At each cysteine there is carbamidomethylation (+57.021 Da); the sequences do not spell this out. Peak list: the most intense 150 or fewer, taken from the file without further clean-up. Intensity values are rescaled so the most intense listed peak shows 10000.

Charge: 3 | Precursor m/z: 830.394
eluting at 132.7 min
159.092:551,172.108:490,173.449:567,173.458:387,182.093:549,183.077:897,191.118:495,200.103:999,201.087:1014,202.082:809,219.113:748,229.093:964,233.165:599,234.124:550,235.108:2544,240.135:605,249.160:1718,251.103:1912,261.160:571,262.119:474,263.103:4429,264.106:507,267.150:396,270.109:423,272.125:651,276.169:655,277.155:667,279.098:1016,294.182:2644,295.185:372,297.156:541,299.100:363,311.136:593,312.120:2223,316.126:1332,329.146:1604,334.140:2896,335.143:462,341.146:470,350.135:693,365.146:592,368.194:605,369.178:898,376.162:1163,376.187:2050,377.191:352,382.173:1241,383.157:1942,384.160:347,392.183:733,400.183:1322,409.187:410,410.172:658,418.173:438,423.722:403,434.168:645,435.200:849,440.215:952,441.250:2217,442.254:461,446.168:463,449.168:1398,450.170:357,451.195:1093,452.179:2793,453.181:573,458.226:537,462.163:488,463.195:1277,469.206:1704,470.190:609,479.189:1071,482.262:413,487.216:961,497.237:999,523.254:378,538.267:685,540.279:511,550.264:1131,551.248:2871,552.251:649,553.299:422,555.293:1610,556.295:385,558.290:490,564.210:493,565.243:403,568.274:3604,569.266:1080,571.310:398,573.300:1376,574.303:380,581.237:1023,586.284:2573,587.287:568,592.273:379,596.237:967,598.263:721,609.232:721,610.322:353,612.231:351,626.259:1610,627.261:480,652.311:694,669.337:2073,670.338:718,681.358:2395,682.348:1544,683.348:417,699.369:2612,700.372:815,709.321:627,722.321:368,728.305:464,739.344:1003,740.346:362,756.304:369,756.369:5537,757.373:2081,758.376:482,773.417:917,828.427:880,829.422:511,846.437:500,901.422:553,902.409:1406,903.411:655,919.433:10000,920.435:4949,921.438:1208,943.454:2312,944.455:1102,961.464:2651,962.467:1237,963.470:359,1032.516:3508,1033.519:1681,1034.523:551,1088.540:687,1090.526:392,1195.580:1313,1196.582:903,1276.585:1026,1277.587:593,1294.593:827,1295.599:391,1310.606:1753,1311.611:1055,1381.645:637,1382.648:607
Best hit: QAEASVLFDFADYIYSNNFFK (prob. 99%)
Mods: none; Molecular formula: C118H161N25O35; Backbone bonds with an ion: 18 of 20; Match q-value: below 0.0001; Species: Fusobacterium nucleatum
Fragment annotation: 172.108 = a2 | 182.093 = b2-H2O | 183.077 = b2-NH3 | 191.118 = internal-FA-CO | 200.103 = b2 | 201.087 = internal-AE | 202.082 = internal-SN | 219.113 = internal-FA | 229.093 = internal-NN | 233.165 = internal-LF-CO | 234.124 = internal-NF-CO | 235.108 = internal-FD-CO | 251.103 = internal-YS | 261.160 = internal-LF | 262.119 = internal-NF | 263.103 = internal-FD | 264.106 = internal-FD iso1 | 272.125 = internal-AEA | 276.169 = y2-H2O | 277.155 = y2-NH3 | 279.098 = internal-DY | 294.182 = y2 | 295.185 = y2 iso1 | 311.136 = b3-H2O | 312.120 = b3-NH3 | 316.126 = internal-SNN | 329.146 = b3 | 334.140 = internal-DFA | 335.143 = internal-DFA iso1 | 350.135 = internal-ADY | 365.146 = internal-YSN | 376.162 = internal-NNF | 376.187 = internal-LFD | 377.191 = internal-LFD iso1 | 382.173 = b4-H2O | 383.157 = b4-NH3 | 384.160 = b4-NH3 iso1 | 392.183 = internal-DYI | 400.183 = b4 | 409.187 = internal-NFF | 410.172 = internal-FDF | 440.215 = internal-YIY | 441.250 = y3 | 442.254 = y3 iso1 | 449.168 = internal-DFAD | 450.170 = internal-DFAD iso1 | 463.195 = internal-SNNF | 469.206 = b5-H2O | 470.190 = b5-NH3 | 479.189 = internal-YSNN | 487.216 = b5 | 523.254 = internal-LFDF | 538.267 = y4-NH3 | 555.293 = y4 | 556.295 = y4 iso1 | 558.290 = a6 | 568.274 = b6-H2O | 586.284 = b6 | 587.287 = b6 iso1 | 652.311 = y5-NH3 | 669.337 = y5 | 670.338 = y5 iso1 | 681.358 = b7-H2O | 682.348 = b7-NH3 | 683.348 = b7-NH3 iso1 | 699.369 = b7 | 700.372 = b7 iso1 | 739.344 = y6-NH3 | 740.346 = y6-NH3 iso1 | 756.369 = y6 | 757.373 = y6 iso1 | 758.376 = y6 iso2 | 828.427 = b8-H2O | 829.422 = b8-H2O iso1 | 846.437 = b8 | 901.422 = y7-H2O | 902.409 = y7-NH3 | 903.411 = y7-NH3 iso1 | 919.433 = y7 | 920.435 = y7 iso1 | 921.438 = y7 iso2 | 943.454 = b9-H2O | 944.455 = b9-H2O iso1 | 961.464 = b9 | 962.467 = b9 iso1 | 963.470 = b9 iso2 | 1032.516 = y8 | 1033.519 = y8 iso1 | 1034.523 = y8 iso2 | 1090.526 = b10-H2O | 1195.580 = y9 | 1196.582 = y9 iso1 | 1276.585 = b12-H2O | 1277.587 = b12-H2O iso1 | 1294.593 = b12 | 1295.599 = b12 iso1 | 1310.606 = y10 | 1311.611 = y10 iso1 | 1381.645 = y11 | 1382.648 = y11 iso1

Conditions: Sample source (organism): Fusobacterium nucleatum subsp. nucleatum ATCC 23726. Sample details: strain: ATCC 23726; material: cells; genome: NZ_CP028109.1. Enzyme: trypsin. Acquired on Orbitrap Fusion with HCD.